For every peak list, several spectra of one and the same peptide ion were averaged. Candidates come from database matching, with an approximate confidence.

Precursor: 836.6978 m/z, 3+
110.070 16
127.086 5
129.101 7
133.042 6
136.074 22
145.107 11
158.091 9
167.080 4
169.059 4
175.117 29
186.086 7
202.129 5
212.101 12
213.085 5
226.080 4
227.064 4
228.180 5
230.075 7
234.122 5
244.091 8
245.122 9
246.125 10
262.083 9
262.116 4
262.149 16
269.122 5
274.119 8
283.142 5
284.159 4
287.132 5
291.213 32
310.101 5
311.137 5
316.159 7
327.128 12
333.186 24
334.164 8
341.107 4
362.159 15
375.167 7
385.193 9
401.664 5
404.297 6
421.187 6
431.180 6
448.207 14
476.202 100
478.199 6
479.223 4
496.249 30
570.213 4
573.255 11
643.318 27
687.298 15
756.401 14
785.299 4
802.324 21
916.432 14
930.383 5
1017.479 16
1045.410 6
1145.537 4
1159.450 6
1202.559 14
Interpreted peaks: 175.12 y1 +R; 262.15 y2 +S; 333.19 y3 +A; 496.25 y4 +Y; 643.32 y5 +F; 756.40 y6 +L; 916.43 y7 +C[Carbamidomethyl]; 1017.48 y8 +T; 1145.54 y9 +Q; 1202.56 y10 +G; 202.13 b1 +[iTRAQ4plex]-G; 362.16 b2 +C[Carbamidomethyl]; 476.20 b3 +N; 573.26 b4 +P; 687.30 b5 +N; 802.32 b6 +D; 930.38 b7 +Q; 1045.41 b8 +D; 1159.45 b9 +N; 158.09 y1-NH3; 245.12 y2-NH3; 316.16 y3-NH3; 479.22 y4-NH3; 785.30 b6-NH3; 334.16 a2; 448.21 a3; 186.09 internal GQ; 212.10 internal NP; 230.08 internal ND; 234.12 internal NF-CO; 244.09 internal DQ; 246.13 internal C[Carbamidomethyl]L-CO; 262.08 internal TC[Carbamidomethyl]; 262.12 internal NF; 269.12 internal GQT-H2O; 274.12 internal C[Carbamidomethyl]L; 283.14 internal FY-CO; 287.13 internal GQT; 311.14 internal FY; 327.13 internal PND; 375.17 internal TC[Carbamidomethyl]L; 421.19 internal C[Carbamidomethyl]LF; 570.21 internal PNDQD; 133.04 C(cam) immonium; 136.07 Y immonium; 145.11 tag ion
Potential peptides:
- [iTRAQ4plex]-GC[Carbamidomethyl]NPNDQDNFGQTC[Carbamidomethyl]LFYASR (0.99)
Modified residues: an iTRAQ 4-plex tag on the N-terminus, carbamidomethylation on C2 and carbamidomethylation on C14 | Monoisotopic mass: 2507.0716 Da | Share of listed intensity explained: 82% | Cleavages seen: 19 of 19 | Order not fixed by the main ion series: none

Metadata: Origin (species): Plasmodium falciparum. Peptides were fragmented with HCD.